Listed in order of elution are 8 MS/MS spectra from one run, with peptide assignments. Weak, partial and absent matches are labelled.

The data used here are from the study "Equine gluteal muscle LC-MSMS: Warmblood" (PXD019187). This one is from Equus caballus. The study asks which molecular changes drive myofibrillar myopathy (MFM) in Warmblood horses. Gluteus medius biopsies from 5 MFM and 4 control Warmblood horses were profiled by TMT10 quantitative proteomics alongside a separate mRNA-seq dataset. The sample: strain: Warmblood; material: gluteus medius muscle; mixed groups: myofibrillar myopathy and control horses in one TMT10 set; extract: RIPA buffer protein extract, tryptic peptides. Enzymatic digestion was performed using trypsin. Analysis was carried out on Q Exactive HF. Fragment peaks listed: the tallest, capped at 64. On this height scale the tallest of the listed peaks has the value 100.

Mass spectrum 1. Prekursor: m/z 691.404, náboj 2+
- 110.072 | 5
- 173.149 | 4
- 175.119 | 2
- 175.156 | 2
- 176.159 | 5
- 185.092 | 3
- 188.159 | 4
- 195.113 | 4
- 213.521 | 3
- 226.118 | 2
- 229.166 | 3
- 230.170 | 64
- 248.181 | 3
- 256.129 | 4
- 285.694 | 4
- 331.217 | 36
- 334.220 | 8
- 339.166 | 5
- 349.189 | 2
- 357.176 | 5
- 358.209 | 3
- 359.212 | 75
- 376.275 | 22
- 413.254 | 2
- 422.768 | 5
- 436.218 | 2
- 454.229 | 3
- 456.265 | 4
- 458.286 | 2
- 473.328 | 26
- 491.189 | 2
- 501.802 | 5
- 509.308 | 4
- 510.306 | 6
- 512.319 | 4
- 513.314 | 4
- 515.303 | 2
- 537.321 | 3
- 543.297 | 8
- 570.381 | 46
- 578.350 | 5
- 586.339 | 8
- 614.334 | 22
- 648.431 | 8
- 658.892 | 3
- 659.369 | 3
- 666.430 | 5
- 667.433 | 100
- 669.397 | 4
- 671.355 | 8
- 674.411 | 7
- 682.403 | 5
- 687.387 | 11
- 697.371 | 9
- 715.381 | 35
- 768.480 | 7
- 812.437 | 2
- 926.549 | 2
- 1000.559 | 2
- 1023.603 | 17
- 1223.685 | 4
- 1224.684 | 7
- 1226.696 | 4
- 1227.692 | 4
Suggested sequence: not identified
Precursor neutral mass: 1380.793 Da

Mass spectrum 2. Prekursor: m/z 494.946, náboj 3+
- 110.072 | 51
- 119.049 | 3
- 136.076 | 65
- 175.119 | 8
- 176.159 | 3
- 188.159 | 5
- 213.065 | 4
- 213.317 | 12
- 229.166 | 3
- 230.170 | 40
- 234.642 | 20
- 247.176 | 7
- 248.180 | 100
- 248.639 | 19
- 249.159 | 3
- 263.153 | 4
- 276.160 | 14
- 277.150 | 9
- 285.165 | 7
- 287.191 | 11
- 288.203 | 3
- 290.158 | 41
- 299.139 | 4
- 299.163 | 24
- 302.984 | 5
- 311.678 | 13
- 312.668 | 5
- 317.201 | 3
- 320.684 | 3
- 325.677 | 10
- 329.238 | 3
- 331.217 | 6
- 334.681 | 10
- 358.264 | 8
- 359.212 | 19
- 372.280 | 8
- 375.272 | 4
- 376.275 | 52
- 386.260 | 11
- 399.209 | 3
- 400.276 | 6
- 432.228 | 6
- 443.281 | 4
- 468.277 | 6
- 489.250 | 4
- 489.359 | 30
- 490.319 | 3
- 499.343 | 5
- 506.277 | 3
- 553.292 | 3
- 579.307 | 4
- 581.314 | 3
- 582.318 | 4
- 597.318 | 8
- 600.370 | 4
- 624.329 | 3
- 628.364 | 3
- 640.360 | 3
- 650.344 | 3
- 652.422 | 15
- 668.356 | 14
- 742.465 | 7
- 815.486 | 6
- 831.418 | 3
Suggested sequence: unknown
Precursor neutral mass: 1481.816 Da

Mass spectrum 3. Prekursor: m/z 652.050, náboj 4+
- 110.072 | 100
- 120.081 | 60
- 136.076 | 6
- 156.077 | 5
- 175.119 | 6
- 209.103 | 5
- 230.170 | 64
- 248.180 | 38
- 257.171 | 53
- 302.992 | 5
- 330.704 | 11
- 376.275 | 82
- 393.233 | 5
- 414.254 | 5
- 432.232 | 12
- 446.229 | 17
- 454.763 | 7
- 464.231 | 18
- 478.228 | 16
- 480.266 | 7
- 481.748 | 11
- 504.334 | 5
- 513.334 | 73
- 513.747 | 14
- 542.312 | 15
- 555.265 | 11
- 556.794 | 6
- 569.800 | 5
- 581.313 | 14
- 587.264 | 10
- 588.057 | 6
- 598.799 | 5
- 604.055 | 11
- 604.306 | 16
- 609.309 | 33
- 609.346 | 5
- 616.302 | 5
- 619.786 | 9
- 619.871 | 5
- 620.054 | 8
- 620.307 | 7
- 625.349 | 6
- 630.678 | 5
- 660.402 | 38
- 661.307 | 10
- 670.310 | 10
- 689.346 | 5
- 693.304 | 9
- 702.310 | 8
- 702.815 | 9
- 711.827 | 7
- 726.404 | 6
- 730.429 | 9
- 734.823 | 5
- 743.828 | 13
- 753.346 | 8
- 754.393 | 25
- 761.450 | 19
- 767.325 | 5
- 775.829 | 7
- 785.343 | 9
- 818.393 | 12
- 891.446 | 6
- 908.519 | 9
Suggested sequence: none found
Precursor neutral mass: 2604.171 Da

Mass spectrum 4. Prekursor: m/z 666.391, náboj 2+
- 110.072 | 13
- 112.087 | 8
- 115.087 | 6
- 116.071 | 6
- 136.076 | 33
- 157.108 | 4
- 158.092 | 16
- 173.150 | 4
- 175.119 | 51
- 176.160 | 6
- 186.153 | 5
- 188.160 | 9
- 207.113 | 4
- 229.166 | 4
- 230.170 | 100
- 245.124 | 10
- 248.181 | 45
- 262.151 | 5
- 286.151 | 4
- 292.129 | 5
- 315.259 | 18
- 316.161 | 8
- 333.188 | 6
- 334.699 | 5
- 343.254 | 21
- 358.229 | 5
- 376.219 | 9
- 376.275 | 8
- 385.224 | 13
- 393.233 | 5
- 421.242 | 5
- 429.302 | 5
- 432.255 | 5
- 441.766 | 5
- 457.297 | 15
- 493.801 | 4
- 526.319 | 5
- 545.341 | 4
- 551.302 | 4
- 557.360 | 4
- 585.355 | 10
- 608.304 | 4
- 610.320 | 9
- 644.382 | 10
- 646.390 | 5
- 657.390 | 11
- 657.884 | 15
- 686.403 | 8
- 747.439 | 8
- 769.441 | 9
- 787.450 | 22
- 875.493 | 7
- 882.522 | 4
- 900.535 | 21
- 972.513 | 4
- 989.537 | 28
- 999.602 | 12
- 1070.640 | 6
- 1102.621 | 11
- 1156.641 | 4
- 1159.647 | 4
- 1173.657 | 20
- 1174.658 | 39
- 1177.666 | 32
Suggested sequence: (+229.16)-LNQTTLVASR, 90%
Precursor neutral mass: 1330.767 Da
Peak assignments: y1 = 175.12, y2 = 262.15, y3 = 333.19, y4 = 432.26, y5 = 545.34, y6 = 646.39, y7 = 747.44, y8 = 875.49, y9 = 989.54, b1 = 343.25, b2 = 457.30, b3 = 585.36, b4 = 686.40, b5 = 787.45, b6 = 900.54, b7 = 999.60, b8 = 1070.64, y1-H2O = 157.11, y1-NH3 = 158.09, y2-NH3 = 245.12, y3-NH3 = 316.16, y9-NH3 = 972.51, b5-H2O = 769.44, b6-H2O = 882.52, a1 = 315.26, a2 = 429.30, a3 = 557.36, p-H2O++ = 657.39, p-NH3++ = 657.88, immonium R-NH3 = 112.09, tag ion = 230.17

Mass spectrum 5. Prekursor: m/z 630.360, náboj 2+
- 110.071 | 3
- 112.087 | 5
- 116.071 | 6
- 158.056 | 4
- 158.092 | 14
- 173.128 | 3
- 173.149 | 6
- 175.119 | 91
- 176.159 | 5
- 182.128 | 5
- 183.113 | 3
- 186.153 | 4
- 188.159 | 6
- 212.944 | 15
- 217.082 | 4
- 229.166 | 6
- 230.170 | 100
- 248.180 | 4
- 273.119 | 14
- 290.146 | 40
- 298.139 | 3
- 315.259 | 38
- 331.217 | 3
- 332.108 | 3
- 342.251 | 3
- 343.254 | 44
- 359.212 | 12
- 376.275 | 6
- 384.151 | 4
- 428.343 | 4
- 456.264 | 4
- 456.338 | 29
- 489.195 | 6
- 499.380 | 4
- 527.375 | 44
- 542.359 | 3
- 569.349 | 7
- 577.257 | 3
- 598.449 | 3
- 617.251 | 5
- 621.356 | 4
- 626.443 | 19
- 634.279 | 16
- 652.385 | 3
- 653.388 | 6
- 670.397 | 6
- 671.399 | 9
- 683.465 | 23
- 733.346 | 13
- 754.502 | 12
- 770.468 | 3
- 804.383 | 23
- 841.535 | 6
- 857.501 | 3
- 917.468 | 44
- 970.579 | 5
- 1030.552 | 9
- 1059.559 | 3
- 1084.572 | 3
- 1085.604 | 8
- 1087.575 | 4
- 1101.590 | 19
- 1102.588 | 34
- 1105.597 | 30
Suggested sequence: (+229.16)-LVTAENLDR, 45%
Precursor neutral mass: 1258.705 Da
Peak assignments: y1 = 175.12, y2 = 290.15, y8 = 917.47, b1 = 343.25, b7 = 970.58, b8 = 1085.60, y1-NH3 = 158.09, y2-NH3 = 273.12, a1 = 315.26, p-H2O++ = 621.36, immonium R-NH3 = 112.09, tag ion = 230.17

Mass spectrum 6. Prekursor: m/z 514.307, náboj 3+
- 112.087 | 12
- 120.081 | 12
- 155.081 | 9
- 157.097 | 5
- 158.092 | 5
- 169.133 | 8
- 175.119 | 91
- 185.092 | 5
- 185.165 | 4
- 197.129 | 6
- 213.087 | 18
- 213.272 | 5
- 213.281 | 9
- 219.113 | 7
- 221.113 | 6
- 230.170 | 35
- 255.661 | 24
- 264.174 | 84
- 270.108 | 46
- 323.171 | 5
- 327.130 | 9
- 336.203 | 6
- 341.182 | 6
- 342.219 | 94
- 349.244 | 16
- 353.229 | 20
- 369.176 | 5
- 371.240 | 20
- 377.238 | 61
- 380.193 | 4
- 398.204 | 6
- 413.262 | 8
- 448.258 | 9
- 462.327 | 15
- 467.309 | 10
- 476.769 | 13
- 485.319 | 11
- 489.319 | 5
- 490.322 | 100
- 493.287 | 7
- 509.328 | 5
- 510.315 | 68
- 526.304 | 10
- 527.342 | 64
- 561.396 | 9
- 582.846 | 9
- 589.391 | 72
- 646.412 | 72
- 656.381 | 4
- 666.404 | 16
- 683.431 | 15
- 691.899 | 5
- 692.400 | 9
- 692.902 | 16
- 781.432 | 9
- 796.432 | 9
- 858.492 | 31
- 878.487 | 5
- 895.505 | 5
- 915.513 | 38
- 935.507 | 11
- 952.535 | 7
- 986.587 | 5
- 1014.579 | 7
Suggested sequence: no confident match
Precursor neutral mass: 1539.899 Da

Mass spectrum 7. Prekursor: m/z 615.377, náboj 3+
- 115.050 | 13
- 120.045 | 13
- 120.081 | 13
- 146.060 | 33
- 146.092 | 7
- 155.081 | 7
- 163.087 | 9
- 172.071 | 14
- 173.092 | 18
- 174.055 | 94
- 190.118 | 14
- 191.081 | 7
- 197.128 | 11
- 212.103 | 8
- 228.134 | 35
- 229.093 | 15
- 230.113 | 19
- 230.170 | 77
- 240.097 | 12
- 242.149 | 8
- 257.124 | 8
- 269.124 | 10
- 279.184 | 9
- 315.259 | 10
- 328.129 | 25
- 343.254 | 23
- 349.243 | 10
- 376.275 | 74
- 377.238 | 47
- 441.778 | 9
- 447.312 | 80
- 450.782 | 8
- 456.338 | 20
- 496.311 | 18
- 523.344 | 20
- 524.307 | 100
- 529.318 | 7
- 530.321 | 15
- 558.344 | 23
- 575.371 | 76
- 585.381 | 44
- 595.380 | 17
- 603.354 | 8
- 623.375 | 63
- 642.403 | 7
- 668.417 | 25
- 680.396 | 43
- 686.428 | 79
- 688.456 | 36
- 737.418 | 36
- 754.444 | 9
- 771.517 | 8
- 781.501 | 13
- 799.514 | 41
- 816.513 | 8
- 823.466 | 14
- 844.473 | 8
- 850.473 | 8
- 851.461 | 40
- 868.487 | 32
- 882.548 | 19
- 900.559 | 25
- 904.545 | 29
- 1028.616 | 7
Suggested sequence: no reliable match
Precursor neutral mass: 1843.109 Da

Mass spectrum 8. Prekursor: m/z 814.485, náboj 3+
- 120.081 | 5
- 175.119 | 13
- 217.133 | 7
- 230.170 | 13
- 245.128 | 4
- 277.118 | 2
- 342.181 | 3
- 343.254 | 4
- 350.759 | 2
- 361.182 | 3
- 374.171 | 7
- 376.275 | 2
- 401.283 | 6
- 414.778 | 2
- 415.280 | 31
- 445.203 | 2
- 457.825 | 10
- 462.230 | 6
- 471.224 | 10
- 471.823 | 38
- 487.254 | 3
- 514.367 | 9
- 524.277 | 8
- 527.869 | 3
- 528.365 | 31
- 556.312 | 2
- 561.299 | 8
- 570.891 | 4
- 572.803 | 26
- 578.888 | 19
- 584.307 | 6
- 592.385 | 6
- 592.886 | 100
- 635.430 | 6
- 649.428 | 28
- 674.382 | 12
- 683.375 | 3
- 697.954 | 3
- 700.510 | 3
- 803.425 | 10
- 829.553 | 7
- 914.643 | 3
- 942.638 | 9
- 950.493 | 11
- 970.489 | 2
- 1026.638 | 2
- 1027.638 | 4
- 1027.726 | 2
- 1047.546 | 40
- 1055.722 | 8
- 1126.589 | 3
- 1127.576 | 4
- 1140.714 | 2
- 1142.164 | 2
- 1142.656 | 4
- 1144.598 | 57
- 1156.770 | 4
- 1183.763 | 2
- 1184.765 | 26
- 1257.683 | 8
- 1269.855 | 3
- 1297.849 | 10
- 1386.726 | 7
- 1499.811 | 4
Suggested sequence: no peptide assigned
Precursor neutral mass: 2440.433 Da